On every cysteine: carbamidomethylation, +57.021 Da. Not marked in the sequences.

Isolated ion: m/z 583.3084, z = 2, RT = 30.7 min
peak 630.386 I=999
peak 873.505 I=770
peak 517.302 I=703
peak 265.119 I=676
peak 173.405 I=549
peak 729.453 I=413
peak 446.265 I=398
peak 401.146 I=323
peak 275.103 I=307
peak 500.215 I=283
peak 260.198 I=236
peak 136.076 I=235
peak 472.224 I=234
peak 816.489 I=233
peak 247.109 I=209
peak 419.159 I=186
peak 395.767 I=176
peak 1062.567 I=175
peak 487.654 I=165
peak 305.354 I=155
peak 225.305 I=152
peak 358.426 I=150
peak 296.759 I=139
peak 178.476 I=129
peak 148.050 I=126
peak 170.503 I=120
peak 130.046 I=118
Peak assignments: y2+ = 260.20, y4+ = 446.27, y5+ = 517.30, y6+ = 630.39, y7+ = 729.45, y8+ = 816.49, y9+ = 873.51, b2-H2O+ = 275.10, b4-H2O+ = 419.16, a2+ = 265.12, imm. Y = 136.08
Proposed peptide: EYGSVLAGELK [confident, 99%]
Modifications: none; Error: -0.3 ppm; Matched intensity: 62%; Cleavages seen: 7 of 10; Neutral mass: 1164.602 Da

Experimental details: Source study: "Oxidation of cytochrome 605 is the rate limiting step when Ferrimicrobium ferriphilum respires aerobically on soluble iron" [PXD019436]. Sample species: Ferrimicrobium acidiphilum DSM 19497. Recorded for this sample: strain: DSM 19497; material: cells. The sample was digested using trypsin. How were the spectra acquired? On Orbitrap Fusion, using HCD.